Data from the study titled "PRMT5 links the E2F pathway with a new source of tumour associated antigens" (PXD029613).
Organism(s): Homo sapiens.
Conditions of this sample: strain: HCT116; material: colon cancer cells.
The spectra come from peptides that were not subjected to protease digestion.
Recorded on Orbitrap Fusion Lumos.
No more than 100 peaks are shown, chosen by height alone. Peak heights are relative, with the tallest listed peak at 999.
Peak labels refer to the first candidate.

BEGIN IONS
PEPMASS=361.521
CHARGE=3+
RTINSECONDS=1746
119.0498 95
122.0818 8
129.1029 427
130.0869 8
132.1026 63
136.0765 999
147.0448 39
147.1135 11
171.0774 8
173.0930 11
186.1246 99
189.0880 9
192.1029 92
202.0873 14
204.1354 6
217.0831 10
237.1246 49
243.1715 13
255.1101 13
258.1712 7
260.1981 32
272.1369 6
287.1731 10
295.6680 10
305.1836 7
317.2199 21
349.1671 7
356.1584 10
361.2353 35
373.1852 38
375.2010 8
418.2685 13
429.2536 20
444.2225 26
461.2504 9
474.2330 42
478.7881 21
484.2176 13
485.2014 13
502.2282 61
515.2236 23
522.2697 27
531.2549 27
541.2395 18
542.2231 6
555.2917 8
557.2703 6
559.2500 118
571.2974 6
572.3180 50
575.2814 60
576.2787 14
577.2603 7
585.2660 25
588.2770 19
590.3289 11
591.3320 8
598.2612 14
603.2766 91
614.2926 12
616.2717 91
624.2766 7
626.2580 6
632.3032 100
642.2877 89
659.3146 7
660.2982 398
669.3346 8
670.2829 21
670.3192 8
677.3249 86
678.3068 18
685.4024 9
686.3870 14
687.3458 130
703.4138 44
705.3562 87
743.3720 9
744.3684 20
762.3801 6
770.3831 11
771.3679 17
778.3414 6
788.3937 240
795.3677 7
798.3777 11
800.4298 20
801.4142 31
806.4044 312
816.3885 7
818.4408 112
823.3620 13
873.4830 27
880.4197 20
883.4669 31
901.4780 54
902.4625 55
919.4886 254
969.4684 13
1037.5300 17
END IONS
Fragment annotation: y1 +L = 132.10, y2 +K = 260.20, y3 +G = 317.22, y4 +T = 418.27, y6 +RE = 703.41, y7 +D = 818.44, y8 +T = 919.49, b7 = 823.36, y2-NH3 = 243.17, y6-H2O = 685.40, y6-NH3 = 686.39, y7-H2O = 800.43, y7-NH3 = 801.41, y8-H2O = 901.48, y8-NH3 = 902.46, a2 = 237.12, a7 = 795.37, int. TGK = 287.17, int. TDR = 373.19, int. RETG = 444.22, int. TDRE = 502.23, Imm-Y = 136.08
Possible peptides: {"YTDRETGKL": 0.99}
Modified residues: none | Theoretical neutral mass: 1081.5404 Da | Explained intensity: 36% | Organism: Homo sapiens | Neutral mass: 1081.541 Da | Stretches of unproven order: R4-E5